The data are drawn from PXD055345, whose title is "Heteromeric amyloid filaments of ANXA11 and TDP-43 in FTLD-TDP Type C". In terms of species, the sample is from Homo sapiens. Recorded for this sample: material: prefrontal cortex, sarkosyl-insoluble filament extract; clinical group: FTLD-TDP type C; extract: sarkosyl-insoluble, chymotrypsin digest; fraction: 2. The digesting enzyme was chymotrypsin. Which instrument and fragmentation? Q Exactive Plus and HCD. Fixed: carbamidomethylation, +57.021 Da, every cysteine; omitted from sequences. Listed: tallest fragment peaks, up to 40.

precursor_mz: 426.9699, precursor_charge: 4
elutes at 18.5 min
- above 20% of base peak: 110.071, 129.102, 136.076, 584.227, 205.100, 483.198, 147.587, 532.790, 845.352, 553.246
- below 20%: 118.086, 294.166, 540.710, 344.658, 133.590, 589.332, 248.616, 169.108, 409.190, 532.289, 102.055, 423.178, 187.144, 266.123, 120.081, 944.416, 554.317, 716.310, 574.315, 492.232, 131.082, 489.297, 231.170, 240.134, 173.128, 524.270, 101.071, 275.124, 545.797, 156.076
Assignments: {"y1 +V": 118.086, "y2 +L": 231.170, "b2 +RH": 294.166, "b2++": 147.587, "b3 +D": 409.190, "b3++": 205.100, "b4++ +S": 248.616, "b5 +G": 553.246, "b6 +Y": 716.310, "b7 +E": 845.352, "b7++": 423.178, "b8 +V": 944.416, "b12+++": 492.232, "internal HQ": 266.123, "internal HH": 275.124, "imm(Q)": 101.071, "imm(E)": 102.055, "imm(H)": 110.071, "imm(Y)": 136.076}
Possible peptides: {"RHDSGYEVHHQKLV": "99%"}
Mods: none; Calculated monoisotopic mass: 1703.8492 Da; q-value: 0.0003; Observed mass: 1703.850 Da; Cleavage: one end was not made by the enzyme